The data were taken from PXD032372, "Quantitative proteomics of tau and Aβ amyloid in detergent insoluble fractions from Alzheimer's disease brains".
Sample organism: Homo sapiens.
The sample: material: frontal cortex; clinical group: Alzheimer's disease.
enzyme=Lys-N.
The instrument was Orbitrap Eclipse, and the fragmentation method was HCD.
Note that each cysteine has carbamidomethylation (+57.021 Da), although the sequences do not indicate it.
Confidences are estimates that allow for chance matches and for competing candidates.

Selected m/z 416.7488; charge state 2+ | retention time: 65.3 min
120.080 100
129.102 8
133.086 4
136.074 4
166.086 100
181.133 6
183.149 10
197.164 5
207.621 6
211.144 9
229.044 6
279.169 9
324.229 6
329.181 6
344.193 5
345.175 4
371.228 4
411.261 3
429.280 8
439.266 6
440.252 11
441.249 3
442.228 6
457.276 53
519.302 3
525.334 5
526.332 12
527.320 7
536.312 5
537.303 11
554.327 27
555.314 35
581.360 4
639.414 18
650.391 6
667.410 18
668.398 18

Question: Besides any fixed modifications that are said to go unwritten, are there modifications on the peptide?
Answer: Nope.

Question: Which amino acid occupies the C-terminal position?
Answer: Phenylalanine (F)

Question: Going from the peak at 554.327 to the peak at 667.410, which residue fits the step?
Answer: With a residue mass of 113.084, leucine or isoleucine (L/I) matches the gap of 113.083.

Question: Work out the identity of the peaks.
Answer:
166.086  y1
279.169  y2
344.193  b3
457.276  b4
554.327  b5
667.410  b6
439.266  b4-H2O
440.252  b4-NH3
536.312  b5-H2O
537.303  b5-NH3
650.391  b6-NH3
429.280  a4
526.332  a5
639.414  a6
183.149  LP-CO internal
211.144  LP internal
324.229  LPI internal
329.181  TNL internal
120.080  imm F

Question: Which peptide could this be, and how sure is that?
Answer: KTNLPIF (95%)

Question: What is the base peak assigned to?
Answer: The ion at m/z 120.080 is imm F, corresponding to the immonium ion of phenylalanine.

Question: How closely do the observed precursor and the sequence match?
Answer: The mass error is -2.9 ppm, as the calculated m/z is 416.7500.

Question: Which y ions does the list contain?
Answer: y1 and y2.

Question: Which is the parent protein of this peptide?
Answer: Sorting nexin-3 (SNX3, O60493), residues 54 to 60.